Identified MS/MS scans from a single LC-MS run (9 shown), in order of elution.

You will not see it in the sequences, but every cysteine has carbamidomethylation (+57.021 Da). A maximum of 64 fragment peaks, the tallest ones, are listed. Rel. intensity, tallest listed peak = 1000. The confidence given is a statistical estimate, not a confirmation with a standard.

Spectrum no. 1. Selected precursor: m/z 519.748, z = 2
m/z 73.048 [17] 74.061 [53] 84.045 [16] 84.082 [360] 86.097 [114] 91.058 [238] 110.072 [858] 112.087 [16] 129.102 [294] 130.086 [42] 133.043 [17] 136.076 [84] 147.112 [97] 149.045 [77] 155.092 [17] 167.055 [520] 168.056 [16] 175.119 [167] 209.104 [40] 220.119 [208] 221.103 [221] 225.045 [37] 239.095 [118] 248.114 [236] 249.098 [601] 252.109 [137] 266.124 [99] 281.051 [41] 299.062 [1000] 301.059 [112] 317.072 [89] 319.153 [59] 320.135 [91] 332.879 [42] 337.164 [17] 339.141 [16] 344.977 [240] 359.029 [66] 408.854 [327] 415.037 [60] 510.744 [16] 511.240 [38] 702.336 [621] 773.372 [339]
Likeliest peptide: QHAPNMQGR (fairly confident, 90%)
Theoretical neutral mass: 1037.4825 Da
Bonds covered: 3 of 8
Neutral mass: 1037.481 Da
Ion assignments:
- 110.072: Imm-H
- 702.336: y_6
- 249.098: b_2-NH3
- 773.372: y_7
- 248.114: b_2-H2O
- 175.119: y_1
- 266.124: b_2
- 320.135: b_3-NH3
- 319.153: b_3-H2O
- 511.240: prec-NH3^2
- 337.164: b_3
- 84.045: Imm-Q-NH3
- 510.744: prec-H2O^2
- 112.087: Imm-R-NH3

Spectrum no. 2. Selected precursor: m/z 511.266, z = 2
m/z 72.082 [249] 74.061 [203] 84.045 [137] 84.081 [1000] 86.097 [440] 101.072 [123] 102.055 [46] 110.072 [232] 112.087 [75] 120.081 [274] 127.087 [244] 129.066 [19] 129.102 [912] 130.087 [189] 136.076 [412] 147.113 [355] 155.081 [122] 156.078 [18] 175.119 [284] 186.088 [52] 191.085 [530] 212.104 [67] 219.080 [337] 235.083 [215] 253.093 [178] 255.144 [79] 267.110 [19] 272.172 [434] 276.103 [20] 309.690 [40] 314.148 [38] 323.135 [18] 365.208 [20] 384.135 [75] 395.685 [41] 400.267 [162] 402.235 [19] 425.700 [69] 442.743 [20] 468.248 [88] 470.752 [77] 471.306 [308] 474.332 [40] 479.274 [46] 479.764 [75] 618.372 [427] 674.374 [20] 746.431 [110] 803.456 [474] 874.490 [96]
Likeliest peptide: M[Oxidation]AGQFAKPR (confident, 99%)
Theoretical neutral mass: 1020.5175 Da
Bonds covered: 8 of 8
Neutral mass: 1020.517 Da
Ion assignments:
- 84.081: Imm-K-NH3
- 191.085: a_2
- 803.456: y_7
- 272.172: y_2
- 618.372: y_5
- 219.080: b_2
- 471.306: y_4
- 175.119: y_1
- 120.081: Imm-F
- 400.267: y_3
- 84.045: Imm-Q-NH3
- 101.072: Imm-Q
- 155.081: b_2-CH4SO
- 746.431: y_6
- 874.490: y_8
- 255.144: y_2-NH3
- 112.087: Imm-R-NH3
- 212.104: b_3-CH4SO
- 309.690: y_5^2
- 276.103: b_3
- 365.208: y_6-NH3^2
- 402.235: y_7^2

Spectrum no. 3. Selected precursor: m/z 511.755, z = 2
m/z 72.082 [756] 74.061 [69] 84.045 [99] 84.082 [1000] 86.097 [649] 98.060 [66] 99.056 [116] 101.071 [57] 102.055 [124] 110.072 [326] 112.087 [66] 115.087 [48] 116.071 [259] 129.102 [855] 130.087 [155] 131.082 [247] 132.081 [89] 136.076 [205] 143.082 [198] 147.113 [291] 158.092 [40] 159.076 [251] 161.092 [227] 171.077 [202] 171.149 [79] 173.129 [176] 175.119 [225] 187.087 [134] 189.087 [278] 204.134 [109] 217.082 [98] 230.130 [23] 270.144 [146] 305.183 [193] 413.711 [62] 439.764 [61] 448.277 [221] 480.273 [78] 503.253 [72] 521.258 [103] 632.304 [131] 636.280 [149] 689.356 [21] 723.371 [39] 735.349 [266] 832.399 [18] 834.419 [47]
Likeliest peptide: STVVDSETGK (confident, 99%)
Theoretical neutral mass: 1021.4928 Da
Bonds covered: 7 of 9
Neutral mass: 1021.495 Da
Ion assignments:
- 84.082: Imm-K-NH3
- 129.102: y_1-H2O
- 72.082: Imm-V
- 147.113: y_1
- 189.087: b_2
- 735.349: y_7
- 161.092: a_2
- 171.077: b_2-H2O
- 305.183: y_3
- 130.087: y_1-NH3
- 636.280: y_6
- 270.144: b_3-H2O
- 102.055: Imm-E
- 204.134: y_2
- 521.258: y_5
- 84.045: Imm-E-H2O
- 503.253: y_5-H2O
- 74.061: Imm-T
- 834.419: y_8

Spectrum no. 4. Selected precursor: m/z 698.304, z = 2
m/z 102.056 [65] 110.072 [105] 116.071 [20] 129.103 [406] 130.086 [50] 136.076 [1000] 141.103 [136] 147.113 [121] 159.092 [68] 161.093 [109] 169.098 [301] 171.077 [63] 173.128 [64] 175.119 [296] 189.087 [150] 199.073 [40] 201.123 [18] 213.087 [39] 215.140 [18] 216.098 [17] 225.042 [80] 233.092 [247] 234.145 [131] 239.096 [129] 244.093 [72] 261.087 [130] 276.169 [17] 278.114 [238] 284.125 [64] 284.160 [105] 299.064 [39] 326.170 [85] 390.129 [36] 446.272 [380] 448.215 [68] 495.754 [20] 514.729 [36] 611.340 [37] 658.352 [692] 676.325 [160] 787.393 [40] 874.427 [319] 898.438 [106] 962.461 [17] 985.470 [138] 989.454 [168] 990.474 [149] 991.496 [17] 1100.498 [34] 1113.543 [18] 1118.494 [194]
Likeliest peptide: YNEDSEPDAVTR (confident, 99%)
Theoretical neutral mass: 1394.5950 Da
Bonds covered: 8 of 11
Species: Arabidopsis thaliana
Neutral mass: 1394.593 Da
Ion assignments:
- 136.076: Imm-Y
- 658.352: y_6
- 446.272: y_4
- 874.427: y_8
- 175.119: y_1
- 278.114: b_2
- 1118.494: y_10
- 989.454: y_9
- 261.087: b_2-NH3
- 244.093: NE internal
- 102.056: Imm-E
- 284.125: PDA internal
- 173.128: VT-CO internal
- 787.393: y_7
- 213.087: PD internal
- 390.129: b_3-NH3
- 201.123: VT internal
- 216.098: NE-CO internal
- 276.169: y_2

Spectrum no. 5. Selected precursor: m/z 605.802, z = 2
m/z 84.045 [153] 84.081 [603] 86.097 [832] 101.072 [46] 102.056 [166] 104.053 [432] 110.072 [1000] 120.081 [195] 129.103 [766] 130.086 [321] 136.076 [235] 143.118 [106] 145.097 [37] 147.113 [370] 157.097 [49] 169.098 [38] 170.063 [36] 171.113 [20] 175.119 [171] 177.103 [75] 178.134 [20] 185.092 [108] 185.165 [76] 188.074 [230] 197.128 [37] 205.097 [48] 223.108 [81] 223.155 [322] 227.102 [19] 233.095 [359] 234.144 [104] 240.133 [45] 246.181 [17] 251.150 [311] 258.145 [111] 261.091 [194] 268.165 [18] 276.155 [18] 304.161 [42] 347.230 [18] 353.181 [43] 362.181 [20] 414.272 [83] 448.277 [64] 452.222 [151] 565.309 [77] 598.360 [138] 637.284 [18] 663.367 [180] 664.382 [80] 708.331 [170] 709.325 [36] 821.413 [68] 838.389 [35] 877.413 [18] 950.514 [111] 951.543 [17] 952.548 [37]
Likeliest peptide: MESSISQTLSK (confident, 99%)
Theoretical neutral mass: 1209.5911 Da
Bonds covered: 6 of 10
Neutral mass: 1209.589 Da
Ion assignments:
- 86.097: Imm-L/I
- 129.103: y_1-H2O
- 84.081: Imm-K-NH3
- 104.053: Imm-M
- 147.113: y_1
- 233.095: a_2
- 130.086: y_1-NH3
- 261.091: b_2
- 663.367: y_6
- 102.056: Imm-E
- 84.045: Imm-E-H2O
- 950.514: y_9
- 234.144: y_2
- 448.277: y_4
- 101.072: Imm-Q
- 347.230: y_3

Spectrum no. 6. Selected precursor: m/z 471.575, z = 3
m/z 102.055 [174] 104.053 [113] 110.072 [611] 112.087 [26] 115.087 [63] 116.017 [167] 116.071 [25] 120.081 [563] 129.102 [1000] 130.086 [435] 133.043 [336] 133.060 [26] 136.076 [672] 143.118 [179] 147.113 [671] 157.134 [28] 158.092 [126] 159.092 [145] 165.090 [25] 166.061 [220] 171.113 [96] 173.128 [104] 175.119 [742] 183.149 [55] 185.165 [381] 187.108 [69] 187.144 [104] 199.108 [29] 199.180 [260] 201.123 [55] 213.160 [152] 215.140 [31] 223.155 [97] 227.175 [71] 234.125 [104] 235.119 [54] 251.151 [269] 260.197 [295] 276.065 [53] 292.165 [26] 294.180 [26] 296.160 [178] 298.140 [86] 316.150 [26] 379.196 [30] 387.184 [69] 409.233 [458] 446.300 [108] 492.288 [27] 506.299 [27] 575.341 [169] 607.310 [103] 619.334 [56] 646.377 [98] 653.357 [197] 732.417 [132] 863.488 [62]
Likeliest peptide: KYSIDCAESVIK (confident, 99%)
Theoretical neutral mass: 1411.7017 Da
Bonds covered: 9 of 11
Neutral mass: 1411.703 Da
Ion assignments:
- 129.102: y_1-H2O
- 136.076: Imm-Y
- 147.113: y_1
- 130.086: y_1-NH3
- 133.043: Imm-C(cam)
- 260.197: y_2
- 102.055: Imm-E
- 575.341: y_5
- 446.300: y_4
- 607.310: b_5
- 646.377: y_6
- 298.140: SID-H2O internal
- 215.140: y_4-NH3^2
- 379.196: b_3
- 492.288: b_4
- 292.165: b_2
- 316.150: SID internal

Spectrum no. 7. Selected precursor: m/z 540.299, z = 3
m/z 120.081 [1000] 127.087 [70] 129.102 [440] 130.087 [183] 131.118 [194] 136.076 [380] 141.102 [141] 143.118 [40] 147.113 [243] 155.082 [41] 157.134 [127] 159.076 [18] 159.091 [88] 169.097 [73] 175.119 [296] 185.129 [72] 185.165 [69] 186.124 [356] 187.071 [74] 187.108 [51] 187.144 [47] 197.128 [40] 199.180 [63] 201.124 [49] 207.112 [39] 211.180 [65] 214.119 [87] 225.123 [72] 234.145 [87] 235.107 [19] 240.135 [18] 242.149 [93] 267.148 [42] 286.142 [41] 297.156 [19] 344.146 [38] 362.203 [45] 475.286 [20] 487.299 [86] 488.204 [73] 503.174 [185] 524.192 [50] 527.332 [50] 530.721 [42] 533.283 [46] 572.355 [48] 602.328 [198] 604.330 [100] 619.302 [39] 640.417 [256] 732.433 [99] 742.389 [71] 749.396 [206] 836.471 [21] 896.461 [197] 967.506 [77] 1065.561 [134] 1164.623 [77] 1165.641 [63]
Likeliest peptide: LQNVVDAFKELSQK (confident, 99%)
Theoretical neutral mass: 1617.8726 Da
Bonds covered: 8 of 13
Species: Arabidopsis thaliana
Neutral mass: 1617.875 Da
Ion assignments:
- 120.081: Imm-F
- 129.102: y_1-H2O
- 147.113: y_1
- 130.087: y_1-NH3
- 1065.561: y_9
- 604.330: y_5
- 732.433: y_6
- 242.149: b_2
- 1164.623: y_10
- 225.123: b_2-NH3
- 533.283: y_9^2
- 362.203: y_3
- 286.142: VDA internal
- 475.286: y_4

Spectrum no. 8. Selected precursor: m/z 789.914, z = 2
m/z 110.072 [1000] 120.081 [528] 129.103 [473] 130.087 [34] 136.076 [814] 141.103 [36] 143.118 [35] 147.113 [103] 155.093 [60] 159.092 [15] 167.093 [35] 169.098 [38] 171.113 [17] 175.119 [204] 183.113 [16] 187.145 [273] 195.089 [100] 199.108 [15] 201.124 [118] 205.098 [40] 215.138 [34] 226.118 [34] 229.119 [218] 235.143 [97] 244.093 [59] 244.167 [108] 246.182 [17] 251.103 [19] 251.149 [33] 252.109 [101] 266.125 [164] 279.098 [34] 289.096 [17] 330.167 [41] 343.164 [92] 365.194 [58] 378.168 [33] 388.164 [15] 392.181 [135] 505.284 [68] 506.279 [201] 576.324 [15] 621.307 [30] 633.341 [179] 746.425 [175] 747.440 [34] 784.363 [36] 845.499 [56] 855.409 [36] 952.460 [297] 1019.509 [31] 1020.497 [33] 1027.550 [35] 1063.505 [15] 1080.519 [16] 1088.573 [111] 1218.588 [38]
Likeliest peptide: LDYVDQVLGACVVK (confident, 99%)
Theoretical neutral mass: 1577.8123 Da
Bonds covered: 10 of 13
Neutral mass: 1577.813 Da
Ion assignments:
- 136.076: Imm-Y
- 129.103: y_1-H2O
- 229.119: b_2
- 633.341: y_6
- 746.425: y_7
- 392.181: b_3
- 201.124: a_2
- 1088.573: y_10
- 147.113: y_1
- 343.164: VDQ internal
- 505.284: y_4
- 845.499: y_8
- 130.087: y_1-NH3
- 378.168: DYV internal
- 246.182: y_2
- 289.096: GAC internal
- 576.324: y_5
- 388.164: GACV internal

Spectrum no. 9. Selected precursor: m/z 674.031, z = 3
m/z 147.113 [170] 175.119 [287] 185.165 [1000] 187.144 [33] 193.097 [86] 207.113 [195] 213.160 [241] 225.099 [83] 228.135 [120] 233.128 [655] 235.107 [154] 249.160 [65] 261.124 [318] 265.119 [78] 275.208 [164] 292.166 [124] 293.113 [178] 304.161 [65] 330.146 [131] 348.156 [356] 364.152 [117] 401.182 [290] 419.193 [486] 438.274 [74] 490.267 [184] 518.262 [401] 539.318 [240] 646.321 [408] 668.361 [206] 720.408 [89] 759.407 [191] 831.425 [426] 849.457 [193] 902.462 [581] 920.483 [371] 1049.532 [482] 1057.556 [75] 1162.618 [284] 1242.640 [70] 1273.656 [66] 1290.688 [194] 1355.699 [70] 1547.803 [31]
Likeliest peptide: IVPYSAVQLFAYETYKK (confident, 99%)
Theoretical neutral mass: 2019.0717 Da
Bonds covered: 12 of 16
Neutral mass: 2019.071 Da
Ion assignments:
- 185.165: a_2
- 233.128: PY-CO internal
- 902.462: y_7
- 419.193: PYSA internal
- 1049.532: y_8
- 831.425: y_6
- 646.321: PYSAVQ internal
- 518.262: PYSAV internal
- 348.156: PYS internal
- 261.124: PY internal
- 1162.618: y_9
- 213.160: b_2
- 539.318: y_4
- 668.361: y_5
- 207.113: AY-CO internal
- 1290.688: y_10
- 293.113: YE internal
- 147.113: y_1
- 275.208: y_2
- 235.107: AY internal
- 330.146: PYS-H2O internal
- 292.166: YK internal
- 228.135: VQ internal
- 364.152: AYE internal
- 265.119: TY internal
- 438.274: y_3
- 1273.656: y_10-NH3
- 1547.803: y_13

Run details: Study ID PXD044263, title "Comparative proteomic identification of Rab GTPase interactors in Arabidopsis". The specimen is from Arabidopsis thaliana. The study sought candidate interactors of post-Golgi Rab GTPases in Arabidopsis roots. GFP-tagged RAB-A5c, RAB-A2a and RAB-G3f were pulled down with anti-GFP beads from crosslinked microsomes, with untagged wild-type Col-0 plants as control, about three replicates per line. Interactor lists were ranked by comparing the proteomes. Peptides were produced with trypsin as the protease. Mass spectrometer: Q Exactive.